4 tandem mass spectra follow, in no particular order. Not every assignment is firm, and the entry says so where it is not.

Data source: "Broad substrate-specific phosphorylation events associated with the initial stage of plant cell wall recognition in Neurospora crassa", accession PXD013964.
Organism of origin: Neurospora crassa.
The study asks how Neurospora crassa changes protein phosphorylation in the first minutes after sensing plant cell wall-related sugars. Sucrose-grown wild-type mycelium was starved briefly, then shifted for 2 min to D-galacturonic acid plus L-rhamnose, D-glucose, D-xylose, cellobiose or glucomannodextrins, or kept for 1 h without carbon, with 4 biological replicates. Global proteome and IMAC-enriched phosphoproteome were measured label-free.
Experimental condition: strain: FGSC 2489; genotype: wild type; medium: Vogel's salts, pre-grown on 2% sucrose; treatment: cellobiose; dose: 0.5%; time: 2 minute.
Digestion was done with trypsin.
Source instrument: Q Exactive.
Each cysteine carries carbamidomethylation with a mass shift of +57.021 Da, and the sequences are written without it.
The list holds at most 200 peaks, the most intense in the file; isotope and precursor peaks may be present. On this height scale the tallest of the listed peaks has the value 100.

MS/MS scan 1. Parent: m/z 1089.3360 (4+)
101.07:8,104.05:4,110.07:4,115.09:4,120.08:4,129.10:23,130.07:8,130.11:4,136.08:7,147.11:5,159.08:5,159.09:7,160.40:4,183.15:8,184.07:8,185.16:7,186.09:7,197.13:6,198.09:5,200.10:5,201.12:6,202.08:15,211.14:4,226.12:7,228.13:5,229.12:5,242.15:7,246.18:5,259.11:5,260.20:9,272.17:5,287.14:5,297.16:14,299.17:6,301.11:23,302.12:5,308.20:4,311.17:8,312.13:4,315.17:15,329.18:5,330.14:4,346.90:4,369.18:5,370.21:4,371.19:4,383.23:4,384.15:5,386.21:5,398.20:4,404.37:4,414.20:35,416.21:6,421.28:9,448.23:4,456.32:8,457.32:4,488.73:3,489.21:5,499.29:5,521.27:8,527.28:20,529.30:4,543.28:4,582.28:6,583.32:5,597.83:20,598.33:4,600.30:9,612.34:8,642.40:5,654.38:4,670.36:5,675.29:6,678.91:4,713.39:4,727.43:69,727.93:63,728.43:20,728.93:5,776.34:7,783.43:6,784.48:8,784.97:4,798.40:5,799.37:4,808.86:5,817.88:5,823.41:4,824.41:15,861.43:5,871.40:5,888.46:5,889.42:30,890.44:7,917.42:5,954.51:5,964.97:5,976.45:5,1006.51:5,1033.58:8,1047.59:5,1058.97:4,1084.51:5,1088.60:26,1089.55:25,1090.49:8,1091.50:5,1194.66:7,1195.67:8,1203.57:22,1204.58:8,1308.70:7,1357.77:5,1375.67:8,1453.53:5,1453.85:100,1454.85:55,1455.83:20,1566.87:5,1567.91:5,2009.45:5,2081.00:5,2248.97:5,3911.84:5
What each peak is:
* 147.11 = y1
* 260.20 = y2
* 583.32 = y5
* 670.36 = y6
* 783.43 = y7
* 1033.58 = y9
* 678.91 = y12++
* 1453.85 = y13
* 727.43 = y13++
* 329.18 = b3
* 489.21 = b4
* 675.29 = b5
* 776.34 = b6
* 889.42 = b7
* 976.45 = b8
* 488.73 = b8++
* 1203.57 = b10
* 1375.67 = b12
* 817.88 = b15++
* 917.42 = b17++
* 129.10 = y1-H2O
* 1195.67 = y22-NH3++
* 1566.87 = y30-H2O++
* 311.17 = b3-H2O
* 871.40 = b7-H2O
* 964.97 = b18-H2O++
* 861.43 = a7
* 287.14 = internal-SAQ
* 297.16 = internal-ISN-H2O
* 299.17 = internal-ANI
* 301.11 = internal-DAN
* 308.20 = internal-IPP
* 315.17 = internal-ISN
* 370.21 = internal-QIQ
* 414.20 = internal-IDAN
* 416.21 = internal-TISN
* 421.28 = internal-IIPP
* 101.07 = immonium Q
* 110.07 = immonium H
* 159.09 = immonium W
* 130.11 = y1-H2O isotope
* 302.12 = internal-DAN isotope
* 727.93 = y13++ isotope
* 728.43 = y13++ 2nd isotope
* 728.93 = y13++ 3rd isotope
* 1204.58 = b10 isotope
* 1454.85 = y13 isotope
Suggested sequence: KEACWTISNITAGN[Deamidated]SAQIQSVIDANIIPPLIHLLSHADLK selected as M+1 - 45%; alternatively KEACWTISNITAGNSAQIQSVIDANIIPPLIHLLSHADLK selected as M+2 - 30%; alternatively KEACWTISNITAGNSAQIQSVIDAN[Deamidated]IIPPLIHLLSHADLK selected as M+1 - 5%; alternatively something else - 20%
The 1 Da shift has two readings: isotope or deamidation.
Species: Neurospora crassa
Measured neutral mass: 4353.315 Da (M+1 peak)

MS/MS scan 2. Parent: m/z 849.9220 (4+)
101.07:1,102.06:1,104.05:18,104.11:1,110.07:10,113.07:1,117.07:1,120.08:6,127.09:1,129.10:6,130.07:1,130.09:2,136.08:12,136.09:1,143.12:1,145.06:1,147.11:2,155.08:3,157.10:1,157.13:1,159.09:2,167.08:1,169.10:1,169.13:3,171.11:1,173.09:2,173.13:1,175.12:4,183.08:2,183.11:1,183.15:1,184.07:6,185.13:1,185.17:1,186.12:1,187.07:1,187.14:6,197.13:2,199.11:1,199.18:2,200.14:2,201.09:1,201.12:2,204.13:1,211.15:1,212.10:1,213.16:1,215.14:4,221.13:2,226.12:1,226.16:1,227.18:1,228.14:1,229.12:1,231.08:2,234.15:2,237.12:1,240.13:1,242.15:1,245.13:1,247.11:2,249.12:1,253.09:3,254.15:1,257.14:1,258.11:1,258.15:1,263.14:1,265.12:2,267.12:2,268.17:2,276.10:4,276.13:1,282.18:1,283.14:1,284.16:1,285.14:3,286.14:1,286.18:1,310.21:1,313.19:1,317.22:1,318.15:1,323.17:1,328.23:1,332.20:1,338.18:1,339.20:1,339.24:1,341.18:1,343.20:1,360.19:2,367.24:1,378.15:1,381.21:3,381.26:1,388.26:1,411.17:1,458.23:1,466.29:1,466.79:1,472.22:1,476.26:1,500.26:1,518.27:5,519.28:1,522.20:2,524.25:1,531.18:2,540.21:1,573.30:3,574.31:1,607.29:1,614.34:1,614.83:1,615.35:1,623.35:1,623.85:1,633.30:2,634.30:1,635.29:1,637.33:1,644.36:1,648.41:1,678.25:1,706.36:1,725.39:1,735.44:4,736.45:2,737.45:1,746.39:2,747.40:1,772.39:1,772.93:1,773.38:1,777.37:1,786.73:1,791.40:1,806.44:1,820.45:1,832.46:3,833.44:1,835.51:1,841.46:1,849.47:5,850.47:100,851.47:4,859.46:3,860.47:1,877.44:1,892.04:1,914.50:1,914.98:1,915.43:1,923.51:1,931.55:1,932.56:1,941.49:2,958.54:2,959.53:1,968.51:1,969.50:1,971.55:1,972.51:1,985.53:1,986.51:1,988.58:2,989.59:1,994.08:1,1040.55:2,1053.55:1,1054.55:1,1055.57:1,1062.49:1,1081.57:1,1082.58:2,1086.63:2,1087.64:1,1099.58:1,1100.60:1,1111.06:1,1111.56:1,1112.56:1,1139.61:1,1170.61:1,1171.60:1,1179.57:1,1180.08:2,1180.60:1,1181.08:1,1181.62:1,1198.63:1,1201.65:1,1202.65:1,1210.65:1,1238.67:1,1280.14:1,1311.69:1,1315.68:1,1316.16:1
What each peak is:
* 147.11 = y1
* 234.15 = y2
* 381.21 = y3
* 518.27 = y4
* 633.30 = y5
* 746.39 = y6
* 859.46 = y7
* 958.54 = y8
* 1086.63 = y9
* 1201.65 = y10
* 914.50 = y16++
* 1053.55 = y18++
* 1111.06 = y19++
* 1179.57 = y20++
* 786.73 = y20+++
* 1040.55 = y27+++
* 145.06 = b2
* 276.10 = b3
* 540.21 = b5
* 129.10 = y1-H2O
* 130.09 = y1-NH3
* 500.26 = y4-H2O
* 841.46 = y7-H2O
* 941.49 = y8-NH3
* 522.20 = b5-H2O
* 635.29 = b6-H2O
* 1316.16 = b24-H2O++
* 117.07 = a2
* 268.17 = internal-LAT-H2O
* 286.18 = internal-LAT
* 310.21 = internal-TIL-H2O
* 328.23 = internal-TIL
* 338.18 = internal-TVH
* 531.18 = internal-HDYD
* 104.05 = immonium M
* 110.07 = immonium H
* 120.08 = immonium F
* 136.08 = immonium Y
* 519.28 = y4 isotope
* 634.30 = y5 isotope
* 747.40 = y6 isotope
* 860.47 = y7 isotope
* 959.53 = y8 isotope
* 1087.64 = y9 isotope
* 1111.56 = y19++ isotope
* 1202.65 = y10 isotope
Suggested sequence: SGMYTILATVHDYDFHGTALDKVLIDHFSK selected as M+2 - 90%
Mods: none
Calculated monoisotopic mass: 3393.6704 Da
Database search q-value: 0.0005
Species: Neurospora crassa
Measured neutral mass: 3395.659 Da (M+2 peak)
Residues whose order the peaks leave open: S1-G2, Y4-T5, I6-V10, Y13-D14, F15-L20

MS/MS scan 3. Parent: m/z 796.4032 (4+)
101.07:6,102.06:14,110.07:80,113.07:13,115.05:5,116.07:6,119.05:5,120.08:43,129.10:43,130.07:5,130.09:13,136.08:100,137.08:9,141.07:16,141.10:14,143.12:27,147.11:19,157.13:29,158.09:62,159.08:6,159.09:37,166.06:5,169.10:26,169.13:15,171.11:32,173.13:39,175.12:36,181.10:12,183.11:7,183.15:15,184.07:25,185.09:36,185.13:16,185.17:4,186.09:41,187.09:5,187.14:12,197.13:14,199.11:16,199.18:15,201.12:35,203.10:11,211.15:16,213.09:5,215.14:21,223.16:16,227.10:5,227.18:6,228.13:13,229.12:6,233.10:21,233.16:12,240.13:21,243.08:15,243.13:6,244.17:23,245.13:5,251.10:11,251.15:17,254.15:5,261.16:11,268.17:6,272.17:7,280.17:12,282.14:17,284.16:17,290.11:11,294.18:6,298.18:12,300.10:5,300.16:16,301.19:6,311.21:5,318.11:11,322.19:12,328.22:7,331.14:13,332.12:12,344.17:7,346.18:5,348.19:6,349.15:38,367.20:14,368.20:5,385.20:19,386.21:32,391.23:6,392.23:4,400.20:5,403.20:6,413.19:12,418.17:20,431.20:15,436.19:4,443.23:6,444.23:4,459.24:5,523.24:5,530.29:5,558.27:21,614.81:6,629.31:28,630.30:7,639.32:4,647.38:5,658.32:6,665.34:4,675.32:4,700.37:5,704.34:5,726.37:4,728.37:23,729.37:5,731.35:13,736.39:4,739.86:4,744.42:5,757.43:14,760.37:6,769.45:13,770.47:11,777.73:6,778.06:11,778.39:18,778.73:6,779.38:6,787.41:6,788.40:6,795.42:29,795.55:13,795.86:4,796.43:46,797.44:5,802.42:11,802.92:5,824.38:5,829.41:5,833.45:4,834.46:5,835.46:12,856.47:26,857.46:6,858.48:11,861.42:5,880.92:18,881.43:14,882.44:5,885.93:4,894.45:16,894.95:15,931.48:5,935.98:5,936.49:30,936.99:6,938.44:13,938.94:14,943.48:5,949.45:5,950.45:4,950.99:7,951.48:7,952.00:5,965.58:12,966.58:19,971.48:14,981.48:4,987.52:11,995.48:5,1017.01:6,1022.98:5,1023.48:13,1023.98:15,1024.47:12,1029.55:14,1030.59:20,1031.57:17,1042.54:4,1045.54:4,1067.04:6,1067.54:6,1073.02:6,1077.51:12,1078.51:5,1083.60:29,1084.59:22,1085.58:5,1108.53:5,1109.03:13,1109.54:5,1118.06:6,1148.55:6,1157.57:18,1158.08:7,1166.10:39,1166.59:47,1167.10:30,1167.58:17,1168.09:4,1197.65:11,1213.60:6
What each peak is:
* 175.12 = y1
* 272.17 = y2
* 386.21 = y3
* 558.27 = y5
* 629.31 = y6
* 728.37 = y7
* 856.47 = y8
* 971.48 = y9
* 1084.59 = y10
* 1213.60 = y11
* 894.45 = y16++
* 950.99 = y17++
* 1067.04 = y19++
* 1166.10 = y21++
* 777.73 = y21+++
* 186.09 = b2
* 349.15 = b3
* 436.19 = b4
* 1157.57 = y21-NH3++
* 331.14 = b3-H2O
* 332.12 = b3-NH3
* 418.17 = b4-H2O
* 158.09 = a2
* 228.13 = internal-VAG
* 280.17 = internal-TVP-H2O
* 282.14 = internal-PTT-H2O
* 298.18 = internal-TVP
* 300.16 = internal-PTT
* 346.18 = internal-TML
* 431.20 = internal-PTTM
* 101.07 = immonium Q
* 102.06 = immonium E
* 120.08 = immonium F
* 136.08 = immonium Y
* 137.08 = immonium Y isotope
* 187.09 = b2 isotope
* 729.37 = y7 isotope
* 778.06 = y21+++ isotope
* 778.39 = y21+++ 2nd isotope
* 894.95 = y16++ isotope
* 1067.54 = y19++ isotope
* 1166.59 = y21++ isotope
* 1167.10 = y21++ 2nd isotope
Suggested sequence: NAYSITTVPTTMLFQNGKEIDKVAGDNPR selected as M+2 - 99%
Mods: none
Calculated monoisotopic mass: 3179.5921 Da
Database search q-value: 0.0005
Species: Neurospora crassa
Measured neutral mass: 3181.584 Da (M+2 peak)
Residues whose order the peaks leave open: N1-A2, I5-V8, P9-T10, T11-M12, F14-K18, G25-D26

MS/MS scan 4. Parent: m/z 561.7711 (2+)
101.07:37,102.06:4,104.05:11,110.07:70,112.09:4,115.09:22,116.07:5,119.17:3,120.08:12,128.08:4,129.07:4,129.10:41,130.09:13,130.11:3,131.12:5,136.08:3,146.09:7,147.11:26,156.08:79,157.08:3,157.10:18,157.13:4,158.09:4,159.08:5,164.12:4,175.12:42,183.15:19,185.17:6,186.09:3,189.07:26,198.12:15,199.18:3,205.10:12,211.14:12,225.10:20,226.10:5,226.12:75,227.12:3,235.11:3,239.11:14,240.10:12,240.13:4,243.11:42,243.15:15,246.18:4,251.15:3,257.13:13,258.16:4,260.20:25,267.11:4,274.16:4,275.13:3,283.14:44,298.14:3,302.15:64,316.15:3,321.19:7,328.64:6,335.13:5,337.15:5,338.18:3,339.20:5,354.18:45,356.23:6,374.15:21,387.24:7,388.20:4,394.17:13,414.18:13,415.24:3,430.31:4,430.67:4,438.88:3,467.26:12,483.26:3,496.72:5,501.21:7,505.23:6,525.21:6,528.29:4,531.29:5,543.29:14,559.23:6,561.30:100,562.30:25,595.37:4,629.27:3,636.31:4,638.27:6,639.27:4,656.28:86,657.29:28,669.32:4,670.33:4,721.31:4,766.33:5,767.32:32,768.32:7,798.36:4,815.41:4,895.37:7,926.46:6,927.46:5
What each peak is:
* 156.08 = y1
* 243.11 = y2
* 374.15 = y3
* 559.23 = y5
* 656.28 = y6
* 328.64 = y6++
* 505.23 = y9++
* 211.14 = b2
* 339.20 = b3
* 467.26 = b4
* 225.10 = y2-H2O
* 638.27 = y6-H2O
* 766.33 = y7-H2O
* 767.32 = y7-NH3
* 895.37 = y8-NH3
* 496.72 = y9-NH3++
* 321.19 = b3-H2O
* 183.15 = a2
* 283.14 = internal-QPG
* 354.18 = internal-PQQ
* 414.18 = internal-PGQM
* 501.21 = internal-PGQMS
* 636.31 = internal-PQQPGQ
* 101.07 = immonium Q
* 104.05 = immonium M
* 110.07 = immonium H
* 157.08 = y1 isotope
* 226.10 = y2-H2O isotope
* 639.27 = y6-H2O isotope
* 657.29 = y6 isotope
Suggested sequence: LPQQPGQMSH - 99%
Mods: none
Calculated monoisotopic mass: 1121.5288 Da
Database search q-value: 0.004
Species: Neurospora crassa
Measured neutral mass: 1121.528 Da
Cleavage: one end was not made by the enzyme
Residues whose order the peaks leave open: G6-Q7